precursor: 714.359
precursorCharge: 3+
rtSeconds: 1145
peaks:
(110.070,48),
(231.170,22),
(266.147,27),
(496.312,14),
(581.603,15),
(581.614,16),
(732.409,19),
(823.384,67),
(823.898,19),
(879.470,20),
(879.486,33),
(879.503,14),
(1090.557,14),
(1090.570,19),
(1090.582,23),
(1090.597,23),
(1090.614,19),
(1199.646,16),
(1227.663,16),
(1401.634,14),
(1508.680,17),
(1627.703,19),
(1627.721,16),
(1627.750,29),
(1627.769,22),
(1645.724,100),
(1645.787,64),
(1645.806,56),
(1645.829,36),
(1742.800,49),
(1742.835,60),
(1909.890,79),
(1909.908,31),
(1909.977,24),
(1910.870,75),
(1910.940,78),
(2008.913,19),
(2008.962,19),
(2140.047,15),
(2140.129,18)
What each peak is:
m/z 231.17: y2+
m/z 496.31: y5+
m/z 732.41: b6+
m/z 879.49: b7+
m/z 1090.58: b9+
m/z 1227.66: b10+
m/z 1401.63: b12+
m/z 1645.72: b14+
m/z 823.38: b14++
m/z 1742.80: b15+
m/z 1910.87: b17+
m/z 1627.75: b14-H2O+
m/z 1199.65: a10+
m/z 266.15: internal PPA
m/z 110.07: immonium H
m/z 823.90: b14++ isotope
Best match: HPDRIIFPNHACEDPPAVL (probable, 90%)
Molecular formula: C96H145N27O27S
Share of listed intensity explained: 44%
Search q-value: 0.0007
Protein's organism: Homo sapiens
Precursor neutral mass: 2140.055 Da
Stretches of unproven order: H1-I6, P8-N9, A11-C12, E13-D14, P16-A17, V18-L19

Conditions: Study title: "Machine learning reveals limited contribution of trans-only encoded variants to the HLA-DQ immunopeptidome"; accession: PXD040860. In terms of species, the sample is from Homo sapiens. Recorded for this sample: run type: fraction series; strain: IHW09060; material: HLA-homozygous B lymphoblastoid cells; medium: RPMI with 15% fetal bovine serum and sodium pyruvate; extract: HLA-DQ-bound peptides (SPVL3 antibody affinity eluate); fraction: RP-HPLC fraction 22. Prep note: protease digestion skipped. The measurements were made on TripleTOF 5600.